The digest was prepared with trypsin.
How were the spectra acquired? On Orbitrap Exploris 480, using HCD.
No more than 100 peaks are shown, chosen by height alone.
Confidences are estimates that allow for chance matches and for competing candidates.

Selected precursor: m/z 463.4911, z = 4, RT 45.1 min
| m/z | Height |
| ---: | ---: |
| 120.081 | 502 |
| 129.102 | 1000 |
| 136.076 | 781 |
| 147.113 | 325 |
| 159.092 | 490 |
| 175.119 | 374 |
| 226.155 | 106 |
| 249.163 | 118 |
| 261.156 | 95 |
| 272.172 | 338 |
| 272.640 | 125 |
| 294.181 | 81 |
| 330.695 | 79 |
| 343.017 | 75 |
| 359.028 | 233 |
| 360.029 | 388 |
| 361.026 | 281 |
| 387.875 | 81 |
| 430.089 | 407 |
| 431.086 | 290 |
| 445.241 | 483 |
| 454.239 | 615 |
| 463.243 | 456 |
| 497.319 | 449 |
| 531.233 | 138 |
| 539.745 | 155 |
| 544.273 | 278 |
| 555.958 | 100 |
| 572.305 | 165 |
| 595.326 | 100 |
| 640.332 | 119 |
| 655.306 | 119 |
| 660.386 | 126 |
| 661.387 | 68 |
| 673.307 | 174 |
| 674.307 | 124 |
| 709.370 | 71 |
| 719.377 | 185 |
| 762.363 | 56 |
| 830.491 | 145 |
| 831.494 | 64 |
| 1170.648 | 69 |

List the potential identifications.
{"WTNRDPNHGLYPKPR": "almost certain"}

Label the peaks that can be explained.
136.076 imm. Y, 159.092 imm. W, 497.319 y4, 175.119 y1, 272.172 y2, 673.307 b5, 539.745 b9^2, 830.491 y7, 531.233 b9-NH3^2, 660.386 y5, 674.307 b5+i, 249.163 y4^2, 330.695 y5^2, 661.387 y5+i, 831.494 y7+i

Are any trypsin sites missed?
1: after R4.

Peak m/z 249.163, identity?
Peak at m/z 249.163, assigned y4^2: the last 4 residues (PKPR), charge 2+.

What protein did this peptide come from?
F-box DNA helicase 1 (FBH1, Q8NFZ0), residues 32 to 46.

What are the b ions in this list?
b5 and b9.